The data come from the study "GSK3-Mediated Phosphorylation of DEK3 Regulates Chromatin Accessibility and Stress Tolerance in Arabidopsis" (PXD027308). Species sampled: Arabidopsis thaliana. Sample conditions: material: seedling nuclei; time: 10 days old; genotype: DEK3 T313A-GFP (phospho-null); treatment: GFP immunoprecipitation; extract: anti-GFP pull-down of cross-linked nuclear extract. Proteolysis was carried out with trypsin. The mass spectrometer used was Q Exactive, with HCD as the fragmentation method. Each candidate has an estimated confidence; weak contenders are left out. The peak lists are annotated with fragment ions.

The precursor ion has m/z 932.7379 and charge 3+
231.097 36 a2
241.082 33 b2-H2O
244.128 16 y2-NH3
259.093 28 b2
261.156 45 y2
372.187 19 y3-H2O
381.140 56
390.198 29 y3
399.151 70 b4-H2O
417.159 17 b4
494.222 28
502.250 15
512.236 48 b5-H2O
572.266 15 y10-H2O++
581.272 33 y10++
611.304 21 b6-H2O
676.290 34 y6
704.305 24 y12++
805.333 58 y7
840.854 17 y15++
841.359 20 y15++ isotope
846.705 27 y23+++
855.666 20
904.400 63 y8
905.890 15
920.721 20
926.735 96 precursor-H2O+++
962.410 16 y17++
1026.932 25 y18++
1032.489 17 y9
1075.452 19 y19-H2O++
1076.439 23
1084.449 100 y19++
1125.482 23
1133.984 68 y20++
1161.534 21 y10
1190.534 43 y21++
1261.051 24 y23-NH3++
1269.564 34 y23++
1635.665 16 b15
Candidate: EEGTLVDEDKGTDMDEKVENGDENK
P(correct): 0.99
Chemical formula: C111H178N30O52S
Calculated mass: 2795.1927 Da
Cleavages seen: 15 of 24
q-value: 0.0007
Measured neutral mass: 2795.192 Da
Order taken from the database: G3-T4, D9-K10, G11-D13, M14-D15, N20-D22, N24-K25